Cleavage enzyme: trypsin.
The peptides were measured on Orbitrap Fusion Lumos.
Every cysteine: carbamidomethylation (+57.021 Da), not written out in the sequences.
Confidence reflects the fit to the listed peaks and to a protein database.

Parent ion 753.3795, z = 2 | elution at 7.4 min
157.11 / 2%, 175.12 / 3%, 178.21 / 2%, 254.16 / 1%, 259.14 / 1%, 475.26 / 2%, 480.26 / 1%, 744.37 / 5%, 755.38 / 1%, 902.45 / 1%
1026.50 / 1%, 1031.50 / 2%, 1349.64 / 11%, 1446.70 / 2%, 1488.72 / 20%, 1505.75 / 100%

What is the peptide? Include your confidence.
RPPEAFGFEQATR 0.99

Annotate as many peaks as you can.
y1-H2O 157.11, y1 175.12, b2 254.16, y2-NH3 259.14, y4 475.26, b4 480.26, prec-H2O++ 744.37, b7 755.38, b8 902.45, y9 1026.50, b9 1031.50, y12 1349.64, prec 1505.75

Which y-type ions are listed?
y1, y4, y9 and y12.

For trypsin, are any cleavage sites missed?
No, none.